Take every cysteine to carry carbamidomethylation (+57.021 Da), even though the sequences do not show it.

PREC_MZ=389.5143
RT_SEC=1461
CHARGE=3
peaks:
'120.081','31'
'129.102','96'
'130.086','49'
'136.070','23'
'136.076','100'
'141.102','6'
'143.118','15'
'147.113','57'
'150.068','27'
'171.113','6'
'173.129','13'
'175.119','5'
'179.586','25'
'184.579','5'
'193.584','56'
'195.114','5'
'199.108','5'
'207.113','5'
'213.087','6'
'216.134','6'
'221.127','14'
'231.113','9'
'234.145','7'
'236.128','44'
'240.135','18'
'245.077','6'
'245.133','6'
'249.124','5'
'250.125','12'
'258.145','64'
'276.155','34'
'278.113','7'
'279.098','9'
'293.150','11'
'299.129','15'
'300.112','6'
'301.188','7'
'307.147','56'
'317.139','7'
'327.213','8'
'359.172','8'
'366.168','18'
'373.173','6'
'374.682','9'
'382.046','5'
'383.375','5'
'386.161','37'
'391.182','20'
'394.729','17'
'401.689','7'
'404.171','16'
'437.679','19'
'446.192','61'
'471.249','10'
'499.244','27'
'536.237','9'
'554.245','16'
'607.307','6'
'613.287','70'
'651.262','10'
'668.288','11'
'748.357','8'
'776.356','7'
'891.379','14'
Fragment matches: 147.113 = y1, 276.155 = y2, 391.182 = y3, 554.245 = y4, 668.288 = y5, 317.139 = b2, 386.161 = b3, 193.584 = b3 2+, 499.244 = b4, 250.125 = b4 2+, 613.287 = b5, 307.147 = b5 2+, 776.356 = b6, 891.379 = b7, 446.192 = b7 2+, 129.102 = y1-H2O, 130.086 = y1-NH3, 258.145 = y2-H2O, 373.173 = y3-H2O, 536.237 = y4-H2O, 651.262 = y5-NH3, 299.129 = b2-H2O, 300.112 = b2-NH3, 150.068 = b2-H2O 2+, 184.579 = b3-H2O 2+, 437.679 = b7-NH3 2+, 471.249 = a4, 748.357 = a6, 245.077 = internal-DE, 278.113 = internal-NY, 279.098 = internal-YD, 136.076 = imm(Y)
Putative IDs:
1) CRS[Dehydrated]INYDEK [favoured]

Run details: Enzymatic digestion was performed using trypsin. Fragment spectra were generated by HCD and measured on Orbitrap Exploris 480.